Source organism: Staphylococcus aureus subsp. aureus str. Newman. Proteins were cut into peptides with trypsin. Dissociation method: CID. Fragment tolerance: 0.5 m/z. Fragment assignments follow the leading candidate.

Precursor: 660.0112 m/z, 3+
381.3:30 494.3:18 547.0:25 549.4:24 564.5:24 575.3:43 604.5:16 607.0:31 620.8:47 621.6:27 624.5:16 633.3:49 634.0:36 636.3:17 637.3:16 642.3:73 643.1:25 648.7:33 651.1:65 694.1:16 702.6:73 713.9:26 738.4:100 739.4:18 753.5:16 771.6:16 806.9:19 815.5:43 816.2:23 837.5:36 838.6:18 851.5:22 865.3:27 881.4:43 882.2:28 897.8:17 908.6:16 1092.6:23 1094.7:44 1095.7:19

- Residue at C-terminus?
  Arginine (R)

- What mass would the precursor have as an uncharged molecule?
  1977.012 Da = 3 × (m/z − 1.00728).

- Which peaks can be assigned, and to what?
  - 575.3: y4
- 738.4: y5
- 851.5: y6
- 604.5: y9²⁺
- 815.5: y13²⁺
- 865.3: y14²⁺
- 771.6: b7
- 564.5: b10²⁺
- 620.8: b11²⁺
- 897.8: b15²⁺
- 753.5: b7-H2O
- 702.6: b12²⁺ or y11²⁺
- 739.4: y5 13C

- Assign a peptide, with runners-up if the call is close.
  LK[+8.0142]VPEPVNQNIYEM[+15.9949]NR[+10.0083], 99%

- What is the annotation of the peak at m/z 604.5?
  The ion observed at m/z 604.5 is y9²⁺. It represents the last 9 residues (NQNIYEMNR), charge 2+.

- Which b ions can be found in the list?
  b7, b10, b11 and b15.

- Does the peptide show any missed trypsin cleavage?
  Zero.

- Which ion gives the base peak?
  m/z 738.4 corresponds to y5, i.e. the last 5 residues (YEMNR), charge 1+.